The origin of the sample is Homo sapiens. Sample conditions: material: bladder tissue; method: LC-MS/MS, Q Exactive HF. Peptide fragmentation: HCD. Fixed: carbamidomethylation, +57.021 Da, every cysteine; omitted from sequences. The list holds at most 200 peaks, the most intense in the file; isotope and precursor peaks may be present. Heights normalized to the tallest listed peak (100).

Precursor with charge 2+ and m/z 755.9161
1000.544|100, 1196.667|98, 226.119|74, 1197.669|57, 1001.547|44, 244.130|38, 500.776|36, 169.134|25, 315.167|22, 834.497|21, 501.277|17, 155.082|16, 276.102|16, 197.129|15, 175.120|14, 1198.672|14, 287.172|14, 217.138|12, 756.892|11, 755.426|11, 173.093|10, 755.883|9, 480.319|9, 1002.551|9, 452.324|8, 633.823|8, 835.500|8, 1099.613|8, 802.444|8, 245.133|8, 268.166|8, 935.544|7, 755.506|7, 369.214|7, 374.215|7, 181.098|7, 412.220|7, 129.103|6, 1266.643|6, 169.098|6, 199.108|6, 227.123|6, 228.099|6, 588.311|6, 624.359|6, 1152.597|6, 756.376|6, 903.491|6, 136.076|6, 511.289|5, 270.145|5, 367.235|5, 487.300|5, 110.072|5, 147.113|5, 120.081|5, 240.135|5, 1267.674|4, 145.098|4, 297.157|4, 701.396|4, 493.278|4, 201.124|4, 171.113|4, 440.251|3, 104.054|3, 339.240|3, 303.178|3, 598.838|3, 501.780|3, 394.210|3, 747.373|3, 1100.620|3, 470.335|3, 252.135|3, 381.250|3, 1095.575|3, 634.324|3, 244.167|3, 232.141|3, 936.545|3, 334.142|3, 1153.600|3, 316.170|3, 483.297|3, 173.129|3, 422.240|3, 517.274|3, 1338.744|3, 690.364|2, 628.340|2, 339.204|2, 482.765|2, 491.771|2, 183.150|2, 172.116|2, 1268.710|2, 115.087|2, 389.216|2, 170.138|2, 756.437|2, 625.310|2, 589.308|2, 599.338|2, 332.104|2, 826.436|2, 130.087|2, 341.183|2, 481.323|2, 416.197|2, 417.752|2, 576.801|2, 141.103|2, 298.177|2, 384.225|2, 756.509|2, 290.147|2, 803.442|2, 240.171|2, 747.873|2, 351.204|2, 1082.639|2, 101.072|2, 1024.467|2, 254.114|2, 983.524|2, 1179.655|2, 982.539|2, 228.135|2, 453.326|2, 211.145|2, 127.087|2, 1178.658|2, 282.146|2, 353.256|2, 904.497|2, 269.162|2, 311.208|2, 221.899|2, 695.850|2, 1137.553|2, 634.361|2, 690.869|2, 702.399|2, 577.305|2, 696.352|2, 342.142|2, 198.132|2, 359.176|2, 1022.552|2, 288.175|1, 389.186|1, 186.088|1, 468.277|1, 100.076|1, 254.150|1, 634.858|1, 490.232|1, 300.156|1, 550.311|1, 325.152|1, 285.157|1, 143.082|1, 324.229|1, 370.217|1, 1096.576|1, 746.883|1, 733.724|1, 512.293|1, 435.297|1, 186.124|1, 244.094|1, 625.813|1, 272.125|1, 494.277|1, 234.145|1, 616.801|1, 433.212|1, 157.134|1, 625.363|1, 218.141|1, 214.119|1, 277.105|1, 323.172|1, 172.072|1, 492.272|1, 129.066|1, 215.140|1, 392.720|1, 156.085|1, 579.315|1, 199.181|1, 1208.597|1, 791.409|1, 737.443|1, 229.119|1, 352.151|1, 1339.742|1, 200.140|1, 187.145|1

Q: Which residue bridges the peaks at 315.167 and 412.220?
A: Delta = 97.053; match: proline (P) (residue mass 97.053).

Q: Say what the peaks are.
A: 101.07 -> imm. Q | 115.09 -> int AA-CO | 141.10 -> int AP-CO | 143.08 -> int AA | 145.10 -> a2 | 155.08 -> b2-H2O | 156.09 -> b2-H2O iso1 | 169.10 -> int AP | 169.13 -> int PV-CO | 170.14 -> int PV-CO iso1 | 171.11 -> int PT-CO | 173.09 -> b2 | 175.12 -> y1 | 181.10 -> int PT-H2O | 187.15 -> int TL-CO | 197.13 -> int PV | 198.13 -> int PV iso1 | 199.11 -> int PT | 200.14 -> int QV-CO | 215.14 -> int TL | 226.12 -> b3-H2O | 227.12 -> b3-H2O iso1 | 228.14 -> int QV | 240.14 -> int AAP | 244.13 -> b3 | 245.13 -> b3 iso1 | 268.17 -> int APV | 282.15 -> int PTT-H2O | 287.17 -> a4 | 288.18 -> a4 iso1 | 290.15 -> y2 | 297.16 -> b4-H2O | 298.18 -> int VPT | 300.16 -> int PTT | 315.17 -> b4 | 316.17 -> b4 iso1 | 339.20 -> int AAPV | 341.18 -> int TAAP | 384.23 -> a5 | 389.22 -> y3 | 392.72 -> y7-H2O 2+ | 394.21 -> b5-H2O | 412.22 -> b5 | 483.30 -> a6 | 491.77 -> y9-H2O 2+ | 492.27 -> y9-H2O 2+ iso1 | 493.28 -> b6-H2O | 494.28 -> b6-H2O iso1 | 500.78 -> y9 2+ | 501.28 -> y9 2+ iso1 | 501.78 -> y9 2+ iso2 | 511.29 -> b6 | 512.29 -> b6 iso1 | 517.27 -> y4 | 550.31 -> y10 2+ | 588.31 -> y5 | 598.84 -> y11 2+ | 599.34 -> y11 2+ iso1 | 634.36 -> y12 2+ | 634.86 -> y12 2+ iso1 | 701.40 -> y6 | 702.40 -> y6 iso1 | 802.44 -> y7 | 803.44 -> y7 iso1 | 903.49 -> y8 | 904.50 -> y8 iso1 | 982.54 -> y9-H2O | 983.52 -> y9-NH3 | 1000.54 -> y9 | 1001.55 -> y9 iso1 | 1002.55 -> y9 iso2 | 1099.61 -> y10 | 1100.62 -> y10 iso1 | 1178.66 -> y11-H2O | 1179.66 -> y11-H2O iso1 | 1196.67 -> y11 | 1197.67 -> y11 iso1 | 1198.67 -> y11 iso2 | 1338.74 -> y13 | 1339.74 -> y13 iso1

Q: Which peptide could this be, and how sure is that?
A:
1. ATAAPVPTTLAQVDR [99%]

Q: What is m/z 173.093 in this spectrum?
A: m/z 173.093 is assigned as b2, that is, the first 2 residues (AT), charge 1+.

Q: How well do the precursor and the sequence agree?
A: From the calculated m/z, 755.9148, an error of +1.7 ppm follows.

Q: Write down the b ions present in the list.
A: b2, b3, b4, b5 and b6.

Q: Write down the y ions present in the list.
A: y1, y2, y3, y4, y5, y6, y7, y8, y9, y10, y11, y12 and y13.